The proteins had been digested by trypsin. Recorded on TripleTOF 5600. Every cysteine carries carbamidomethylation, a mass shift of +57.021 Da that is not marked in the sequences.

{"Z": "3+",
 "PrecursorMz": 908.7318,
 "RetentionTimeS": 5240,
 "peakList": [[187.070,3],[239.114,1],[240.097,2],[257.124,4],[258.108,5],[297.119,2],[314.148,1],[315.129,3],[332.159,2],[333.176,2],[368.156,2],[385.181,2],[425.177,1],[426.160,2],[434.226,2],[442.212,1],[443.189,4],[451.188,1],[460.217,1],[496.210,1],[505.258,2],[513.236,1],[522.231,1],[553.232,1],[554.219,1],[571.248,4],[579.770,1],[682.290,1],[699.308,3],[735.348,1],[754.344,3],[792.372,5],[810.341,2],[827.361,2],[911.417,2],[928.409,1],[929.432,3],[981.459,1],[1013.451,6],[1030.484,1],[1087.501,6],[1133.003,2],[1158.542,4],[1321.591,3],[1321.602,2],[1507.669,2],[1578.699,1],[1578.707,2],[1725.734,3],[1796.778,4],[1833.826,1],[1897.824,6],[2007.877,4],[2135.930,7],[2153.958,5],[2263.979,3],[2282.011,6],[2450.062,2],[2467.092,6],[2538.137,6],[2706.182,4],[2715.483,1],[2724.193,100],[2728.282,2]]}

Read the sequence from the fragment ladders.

The 3+ precursor at m/z 908.7318 corresponds to a neutral mass of 2723.174 Da.

Stepping through the y ions from the C-terminus, beginning from water plus a proton (19.018):
y? 333.176: +314.158 = perhaps K + W (order unknown)
y? 434.226: +101.050 = T
y? 505.258: +71.032 = A
y? 735.348: +230.090 = perhaps E + T, or M + V (order unknown)
y? 792.372: +57.024 = G
y? 929.432: +137.060 = H
y? 1030.484: +101.052 = T
y? 1087.501: +57.017 = G
y? 1158.542: +71.041 = A
y? 1321.602: +163.060 = Y
y? 1507.669: +186.067 = perhaps W, or A + D, or E + G (order unknown)
y? 1578.707: +71.038 = A
y? 1725.734: +147.027 = M(+15.99)
y? 1796.778: +71.044 = A
y? 1897.824: +101.046 = T
y? 2153.958: +256.134 = perhaps K + Q, or Q + Q (order unknown)
y? 2282.011: +128.053 = Q
y? 2467.092: +185.081 = perhaps A + N, or G + Q (order unknown)
y? 2538.137: +71.045 = A
Whole peptide (MH+) minus the last y ion: 186.04 = an unassigned stretch

From a start of one proton (1.007), the b ions read from the N-terminal end:
b? 187.070: +186.063 = perhaps W, or A + D, or E + G (order unknown)
b? 258.108: +71.038 = A
b? 315.129: +57.021 = G
b? 443.189: +128.060 = Q
b? 571.248: +128.059 = Q
b? 699.308: +128.060 = Q
b? 827.361: +128.053 = Q
b? 928.409: +101.048 = T

These singly charged ions give only part of the sequence: [186.063 Da]AGQQQQTAM(+15.99)A[186.067 Da]YAGTHG[230.090 Da]AT[314.158 Da].

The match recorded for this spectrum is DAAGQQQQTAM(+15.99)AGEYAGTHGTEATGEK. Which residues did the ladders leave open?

186.063 = DA (calculated 186.064)
186.067 = GE (calculated 186.064)
230.090 = TE (calculated 230.090)
314.158 = GEK (calculated 314.159)
The whole peptide comes to 2723.173 Da, against 2723.174 measured.

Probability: 99%
Peak labels: 333.176 y3 +GEK | 434.226 y4 +T | 505.258 y5 +A | 735.348 y7 +TE | 792.372 y8 +G | 929.432 y9 +H | 1030.484 y10 +T | 1087.501 y11 +G | 1158.542 y12 +A | 579.770 y12++ | 1321.602 y13 +Y | 1507.669 y15 +GE | 754.344 y15++ | 1578.707 y16 +A | 1725.734 y17 +M(+15.99) | 1796.778 y18 +A | 1897.824 y19 +T | 1013.451 y20++ +Q | 2153.958 y21 +Q | 2282.011 y22 +Q | 2467.092 y24 +GQ | 2538.137 y25 +A | 187.070 b2 +DA | 258.108 b3 +A | 315.129 b4 +G | 443.189 b5 +Q | 571.248 b6 +Q | 699.308 b7 +Q | 827.361 b8 +Q | 928.409 b9 +T | 911.417 y9-H2O | 1833.826 y19-CH4SO | 2007.877 y20-H2O | 2135.930 y21-H2O | 2263.979 y22-H2O | 1133.003 y22-NH3++ | 2450.062 y24-NH3 | 240.097 b3-H2O | 297.119 b4-H2O | 425.177 b5-H2O | 426.160 b5-NH3 | 553.232 b6-H2O | 554.219 b6-NH3 | 682.290 b7-NH3 | 810.341 b8-NH3 | 2724.193 precursor | 239.114 TH internal | 257.124 QQ internal | 314.148 GQQ internal | 385.181 QQQ internal